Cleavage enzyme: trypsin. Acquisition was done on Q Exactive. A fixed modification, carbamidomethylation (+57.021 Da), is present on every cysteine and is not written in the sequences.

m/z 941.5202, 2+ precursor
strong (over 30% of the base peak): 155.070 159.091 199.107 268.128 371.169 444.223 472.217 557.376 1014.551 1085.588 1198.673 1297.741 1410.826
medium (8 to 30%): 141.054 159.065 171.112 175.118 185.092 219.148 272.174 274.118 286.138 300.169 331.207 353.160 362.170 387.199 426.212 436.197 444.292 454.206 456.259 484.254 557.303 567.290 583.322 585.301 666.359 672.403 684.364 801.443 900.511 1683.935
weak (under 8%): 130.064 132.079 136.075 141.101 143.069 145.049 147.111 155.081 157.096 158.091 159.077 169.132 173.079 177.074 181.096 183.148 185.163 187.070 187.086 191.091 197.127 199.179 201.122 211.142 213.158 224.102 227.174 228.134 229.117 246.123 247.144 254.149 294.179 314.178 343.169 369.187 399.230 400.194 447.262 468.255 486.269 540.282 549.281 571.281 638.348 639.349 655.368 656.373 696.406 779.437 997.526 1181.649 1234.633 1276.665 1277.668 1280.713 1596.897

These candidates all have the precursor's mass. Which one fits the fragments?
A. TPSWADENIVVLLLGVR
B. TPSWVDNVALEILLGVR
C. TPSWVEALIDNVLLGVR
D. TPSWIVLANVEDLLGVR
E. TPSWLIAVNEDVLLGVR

Selected: D, TPSWIVLANVEDLLGVR.

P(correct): 99%
Annotation:
  157.096 GV internal
  158.091 y1-NH3
  159.091 immonium W
  171.112 a2
  175.118 y1
  181.096 b2-H2O
  185.092 PS internal
  185.163 IV-CO internal
  199.107 b2
  199.179 LL-CO internal
  201.122 VE-CO internal
  213.158 IV internal
  227.174 LL internal
  229.117 VE internal
  246.123 SW-CO internal
  268.128 b3-H2O
  272.174 WI-CO internal
  274.118 SW internal
  286.138 b3
  300.169 WI internal
  314.178 y3-NH3
  331.207 y3
  353.160 PSW-H2O internal
  371.169 PSW internal
  387.199 SWI internal
  444.223 a4
  444.292 y4
  454.206 b4-H2O
  472.217 b4
  484.254 PSWI internal
  486.269 SWIV internal
  557.303 a5
  557.376 y5
  567.290 b5-H2O
  583.322 PSWIV internal
  585.301 b5
  655.368 y6-NH3
  656.373 a6
  666.359 b6-H2O
  672.403 y6
  684.364 b6
  696.406 PSWIVL internal
  779.437 b7-H2O
  801.443 y7
  900.511 y8
  997.526 y9-NH3
  1014.551 y9
  1085.588 y10
  1181.649 y11-NH3
  1198.673 y11
  1280.713 y12-NH3
  1297.741 y12
  1410.826 y13
  1596.897 y14
  1683.935 y15